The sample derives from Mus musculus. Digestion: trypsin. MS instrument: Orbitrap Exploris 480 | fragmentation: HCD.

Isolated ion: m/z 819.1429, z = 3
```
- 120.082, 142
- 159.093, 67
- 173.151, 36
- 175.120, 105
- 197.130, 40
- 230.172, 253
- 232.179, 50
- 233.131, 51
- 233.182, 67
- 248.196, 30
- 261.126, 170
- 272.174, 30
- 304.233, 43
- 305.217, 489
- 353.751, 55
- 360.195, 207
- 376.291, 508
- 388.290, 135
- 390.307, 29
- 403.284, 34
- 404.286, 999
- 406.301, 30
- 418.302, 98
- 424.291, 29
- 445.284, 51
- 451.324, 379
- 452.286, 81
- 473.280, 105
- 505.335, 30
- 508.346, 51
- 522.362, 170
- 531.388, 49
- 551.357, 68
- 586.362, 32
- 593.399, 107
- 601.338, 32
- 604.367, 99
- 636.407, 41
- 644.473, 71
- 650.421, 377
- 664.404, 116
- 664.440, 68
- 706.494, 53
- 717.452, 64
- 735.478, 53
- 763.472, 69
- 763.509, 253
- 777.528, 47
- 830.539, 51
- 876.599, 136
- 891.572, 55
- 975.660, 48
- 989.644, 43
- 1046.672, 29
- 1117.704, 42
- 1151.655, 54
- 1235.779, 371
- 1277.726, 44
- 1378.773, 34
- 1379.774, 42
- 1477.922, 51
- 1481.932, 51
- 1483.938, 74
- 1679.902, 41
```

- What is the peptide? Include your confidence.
  (tmtpro)-FVLINWTGEGVNDVRK(tmtpro), probability 0.99

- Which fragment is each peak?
  immonium F 120.082, immonium W 159.093, whole tag 305.217, y3++ 353.751, a1 424.291, y1 451.324, b1 452.286, b2 551.357, b3 664.440, y3 706.494, b4 777.528, b5 891.572, y9 1277.726, y10 1378.773, y10 iso1 1379.774